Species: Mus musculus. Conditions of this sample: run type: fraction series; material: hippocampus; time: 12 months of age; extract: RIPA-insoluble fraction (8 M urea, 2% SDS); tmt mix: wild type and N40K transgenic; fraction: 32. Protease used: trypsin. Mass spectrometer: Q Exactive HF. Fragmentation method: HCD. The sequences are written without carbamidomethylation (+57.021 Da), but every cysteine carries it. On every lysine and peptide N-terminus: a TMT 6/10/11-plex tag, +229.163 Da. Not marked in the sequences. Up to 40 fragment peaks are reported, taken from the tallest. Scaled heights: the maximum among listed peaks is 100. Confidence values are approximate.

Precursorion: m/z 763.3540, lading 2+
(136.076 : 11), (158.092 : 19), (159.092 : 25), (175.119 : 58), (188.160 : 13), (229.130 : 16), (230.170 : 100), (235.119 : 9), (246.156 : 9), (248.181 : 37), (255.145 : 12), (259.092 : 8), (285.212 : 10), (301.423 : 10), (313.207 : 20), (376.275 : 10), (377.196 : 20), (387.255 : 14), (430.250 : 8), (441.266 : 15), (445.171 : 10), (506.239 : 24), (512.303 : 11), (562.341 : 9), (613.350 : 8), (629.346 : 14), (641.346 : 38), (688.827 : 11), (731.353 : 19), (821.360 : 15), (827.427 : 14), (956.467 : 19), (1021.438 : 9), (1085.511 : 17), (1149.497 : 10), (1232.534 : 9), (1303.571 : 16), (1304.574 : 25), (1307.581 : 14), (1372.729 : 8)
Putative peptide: M[+15.9949]QAEWEEMAR
Conf.: high
Formula: C61[13C]4H101N16[15N]O21S2
Mass error: +2.0 ppm
Bonds covered: 6 of 9
Protein: PEX5-related protein (Pex5l, Q8C437)
Fragment matches: y(1) (175.12), y(2) (246.16), y(3) (377.20), y(4) (506.24), y(6) (821.36), y(8) (1021.44), b(7) (1149.50), y(1)-NH3 (158.09), y(2)-NH3 (229.13), b(2)-CH4SO (441.27), b(3)-CH4SO (512.30), b(4)-CH4SO (641.35), b(5)-CH4SO (827.43), b(6)-CH4SO (956.47), b(7)-CH4SO (1085.51), precursor-CH4SO++ (731.35), EWE internal (445.17), imm. W (159.09), cleaved tag (230.17)